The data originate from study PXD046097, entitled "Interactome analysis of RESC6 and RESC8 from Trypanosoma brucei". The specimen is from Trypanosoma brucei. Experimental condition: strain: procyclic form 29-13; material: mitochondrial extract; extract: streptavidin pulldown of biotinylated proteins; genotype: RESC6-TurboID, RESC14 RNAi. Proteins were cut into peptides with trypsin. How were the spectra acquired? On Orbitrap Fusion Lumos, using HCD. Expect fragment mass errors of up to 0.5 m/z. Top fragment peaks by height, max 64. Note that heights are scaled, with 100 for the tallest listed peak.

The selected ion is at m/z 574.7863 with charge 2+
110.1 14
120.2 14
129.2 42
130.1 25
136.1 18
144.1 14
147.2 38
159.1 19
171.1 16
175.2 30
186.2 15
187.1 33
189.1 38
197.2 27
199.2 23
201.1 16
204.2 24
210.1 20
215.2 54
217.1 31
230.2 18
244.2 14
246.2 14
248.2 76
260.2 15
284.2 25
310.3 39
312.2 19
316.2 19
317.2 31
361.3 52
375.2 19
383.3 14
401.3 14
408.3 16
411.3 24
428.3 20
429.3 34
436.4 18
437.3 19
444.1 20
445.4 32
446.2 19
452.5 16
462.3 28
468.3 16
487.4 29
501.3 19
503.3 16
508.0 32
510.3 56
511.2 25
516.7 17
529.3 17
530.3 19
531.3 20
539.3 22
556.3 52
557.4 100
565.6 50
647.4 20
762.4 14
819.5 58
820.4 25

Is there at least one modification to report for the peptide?
No modification to report.

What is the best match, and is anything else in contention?
DTLGDAMQLGK
Conf.: firm

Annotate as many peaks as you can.
819.5 y8, 565.6 precursor-H2O(2+), 129.2 y1-H2O, 189.1 a2, 147.2 y1, 445.4 y4, 317.2 y3, 217.1 b2, 820.4 y8 13C, 204.2 y2, 199.2 b2-H2O, 428.3 y4-NH3, 647.4 y6, 312.2 b3-H2O, 186.2 y2-H2O, 762.4 y7

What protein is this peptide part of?
Uncharacterized protein (Tb08.28A12.190, Q57WL3), residues 333 to 343.

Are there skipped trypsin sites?
None were missed.

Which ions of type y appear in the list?
y1, y2, y3, y4, y6, y7 and y8.

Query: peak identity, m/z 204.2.
m/z 204.2 is assigned as y2, that is, the last 2 residues (GK), charge 1+.